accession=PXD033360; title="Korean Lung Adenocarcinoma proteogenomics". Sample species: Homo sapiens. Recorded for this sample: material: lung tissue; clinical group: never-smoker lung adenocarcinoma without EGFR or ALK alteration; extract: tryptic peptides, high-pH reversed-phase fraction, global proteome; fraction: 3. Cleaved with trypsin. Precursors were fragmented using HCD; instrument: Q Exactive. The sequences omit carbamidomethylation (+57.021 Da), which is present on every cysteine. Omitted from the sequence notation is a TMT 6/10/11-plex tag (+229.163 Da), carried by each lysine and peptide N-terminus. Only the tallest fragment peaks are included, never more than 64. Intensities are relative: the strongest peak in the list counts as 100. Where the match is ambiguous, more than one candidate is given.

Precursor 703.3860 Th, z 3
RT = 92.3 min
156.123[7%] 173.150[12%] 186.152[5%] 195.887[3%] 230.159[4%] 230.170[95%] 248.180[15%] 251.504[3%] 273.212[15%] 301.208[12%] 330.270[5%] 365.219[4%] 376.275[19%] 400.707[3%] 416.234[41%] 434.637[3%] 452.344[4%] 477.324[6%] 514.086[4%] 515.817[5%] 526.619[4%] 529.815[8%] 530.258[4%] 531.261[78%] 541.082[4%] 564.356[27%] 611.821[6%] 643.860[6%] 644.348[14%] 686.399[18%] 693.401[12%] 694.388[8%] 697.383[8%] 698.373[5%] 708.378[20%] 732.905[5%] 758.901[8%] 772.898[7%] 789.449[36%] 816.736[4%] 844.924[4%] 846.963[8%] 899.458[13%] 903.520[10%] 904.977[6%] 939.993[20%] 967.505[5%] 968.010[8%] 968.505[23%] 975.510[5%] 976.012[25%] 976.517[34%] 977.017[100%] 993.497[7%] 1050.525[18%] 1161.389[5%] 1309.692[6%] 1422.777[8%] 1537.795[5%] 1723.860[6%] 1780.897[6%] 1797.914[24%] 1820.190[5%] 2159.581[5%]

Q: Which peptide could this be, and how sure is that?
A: ADDLGKGGNEESTK
Match probability: 99%

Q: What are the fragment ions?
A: 230.159 is y2-H2O²⁺, 230.170 is cleaved tag, 273.212 is a1, 301.208 is b1, 376.275 is y1, 416.234 is b2, 477.324 is y2, 529.815 is b6²⁺, 531.261 is b3, 564.356 is y3, 643.860 is b9²⁺, 644.348 is b4, 693.401 is y4, 697.383 is parent-H2O³⁺, 708.378 is b10²⁺, 732.905 is y10²⁺, 772.898 is b11²⁺, 789.449 is y11²⁺, 846.963 is y12²⁺, 993.497 is y7, 1050.525 is y8

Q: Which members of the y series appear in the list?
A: y1, y2, y3, y4, y7, y8, y10, y11 and y12.

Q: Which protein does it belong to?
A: Superoxide dismutase [Cu-Zn] (SOD1, P00441), residues 124 to 137.